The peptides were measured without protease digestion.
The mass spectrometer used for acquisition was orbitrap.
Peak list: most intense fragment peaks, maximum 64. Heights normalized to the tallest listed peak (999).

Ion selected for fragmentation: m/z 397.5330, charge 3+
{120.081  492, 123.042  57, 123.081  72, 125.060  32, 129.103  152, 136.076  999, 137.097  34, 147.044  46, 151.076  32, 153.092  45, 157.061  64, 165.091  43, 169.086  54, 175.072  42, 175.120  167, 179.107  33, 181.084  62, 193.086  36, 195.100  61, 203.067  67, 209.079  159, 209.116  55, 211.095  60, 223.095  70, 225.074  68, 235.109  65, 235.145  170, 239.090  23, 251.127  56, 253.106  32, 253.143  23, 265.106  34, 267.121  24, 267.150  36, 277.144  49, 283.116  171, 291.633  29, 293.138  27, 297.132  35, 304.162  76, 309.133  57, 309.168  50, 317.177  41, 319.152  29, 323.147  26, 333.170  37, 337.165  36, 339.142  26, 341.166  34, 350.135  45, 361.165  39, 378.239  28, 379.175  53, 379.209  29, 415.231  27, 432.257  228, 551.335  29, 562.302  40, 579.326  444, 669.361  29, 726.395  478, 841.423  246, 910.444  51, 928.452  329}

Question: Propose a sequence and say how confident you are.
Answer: YVSDFFKER
Probability: 99%

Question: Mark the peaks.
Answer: imm F 120.081, imm Y 136.076, internal SD-CO 175.072, y1 175.120, internal SD 203.067, a2 235.145, y2 304.162, internal SDF 350.135, y3-NH3 415.231, y3 432.257, y4-NH3 562.302, y4 579.326, y5 726.395, y6 841.423, y7-H2O 910.444, y7 928.452

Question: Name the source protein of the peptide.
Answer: Phospholipid phosphatase 1 (PLPP1, O14494), residues 245 to 253.

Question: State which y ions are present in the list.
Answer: y1, y2, y3, y4, y5, y6 and y7.

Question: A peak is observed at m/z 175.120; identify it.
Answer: At m/z 175.120 the ion is y1, which denotes the last residue (R), charge 1+.